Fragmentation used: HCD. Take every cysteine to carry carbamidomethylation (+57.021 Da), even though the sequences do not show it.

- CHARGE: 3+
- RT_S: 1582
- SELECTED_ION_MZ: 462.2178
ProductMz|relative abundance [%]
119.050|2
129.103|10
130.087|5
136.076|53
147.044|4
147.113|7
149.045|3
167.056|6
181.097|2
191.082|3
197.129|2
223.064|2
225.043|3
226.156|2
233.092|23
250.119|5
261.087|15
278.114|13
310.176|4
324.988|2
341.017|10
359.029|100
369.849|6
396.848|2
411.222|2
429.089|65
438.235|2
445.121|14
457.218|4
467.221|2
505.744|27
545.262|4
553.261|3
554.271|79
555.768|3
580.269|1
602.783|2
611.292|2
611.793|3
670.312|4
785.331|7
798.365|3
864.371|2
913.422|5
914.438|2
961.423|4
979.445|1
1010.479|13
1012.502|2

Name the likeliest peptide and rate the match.
1. YNPPKDDGSTYK (99%)

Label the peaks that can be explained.
y10++ = 554.271 | imm. Y = 136.076 | y9++ = 505.744 | b2-NH3 = 261.087 | b2 = 278.114 | y9 = 1010.479 | y1-H2O = 129.103 | y7 = 785.331 | y1 = 147.113 | y10+++ = 369.849 | y8 = 913.422 | y1-NH3 = 130.087 | a2 = 250.119 | y8++ = 457.218 | y2 = 310.176 | y10-H2O++ = 545.262 | PPKDD internal = 553.261 | y11++ M+1 = 611.793 | y11++ = 611.292 | y11-NH3++ = 602.783 | PPKD internal = 438.235 | y3 = 411.222 | PK internal = 226.156